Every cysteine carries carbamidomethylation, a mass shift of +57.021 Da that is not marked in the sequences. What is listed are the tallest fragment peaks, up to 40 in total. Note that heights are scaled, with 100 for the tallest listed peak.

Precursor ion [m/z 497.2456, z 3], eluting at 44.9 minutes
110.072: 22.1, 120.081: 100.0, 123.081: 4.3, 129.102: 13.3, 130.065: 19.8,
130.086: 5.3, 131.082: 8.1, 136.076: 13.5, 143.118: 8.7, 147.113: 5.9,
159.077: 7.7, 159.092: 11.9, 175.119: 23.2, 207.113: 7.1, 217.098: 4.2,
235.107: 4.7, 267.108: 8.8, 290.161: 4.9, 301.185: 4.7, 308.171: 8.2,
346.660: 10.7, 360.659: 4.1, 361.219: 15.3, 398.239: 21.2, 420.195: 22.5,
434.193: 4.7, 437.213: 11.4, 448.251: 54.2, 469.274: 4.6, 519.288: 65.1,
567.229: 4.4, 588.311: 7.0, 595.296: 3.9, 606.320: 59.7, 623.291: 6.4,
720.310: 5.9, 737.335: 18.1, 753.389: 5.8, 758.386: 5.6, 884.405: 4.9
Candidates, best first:
1) GIHEWNFSASSVR (confidence 0.99)
PTMs: none | Chemical formula: C66H96N20O20 | Calculated mass: 1488.7110 Da | Matched intensity: 79% | Organism: Homo sapiens | Order taken from the database: G1-H3, S11-V12
Interpreted peaks:
  110.072 H immonium
  120.081 F immonium
  131.082 internal SA-CO
  143.118 a2
  159.077 internal SA
  159.092 W immonium
  175.119 y1
  207.113 internal FS-CO
  217.098 internal FS-H2O
  235.107 internal FS
  267.108 internal HE
  290.161 b3-H2O
  308.171 b3
  360.659 b6-NH3(2+)
  361.219 y3
  434.193 b7-NH3(2+)
  437.213 b4
  448.251 y4
  519.288 y5
  567.229 internal HEWN
  588.311 y6-H2O
  595.296 a5
  606.320 y6
  623.291 b5
  720.310 b6-NH3
  737.335 b6
  753.389 y7
  884.405 b7

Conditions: Sample origin: Homo sapiens. Protease for the digest: trypsin. Which fragmentation method? HCD.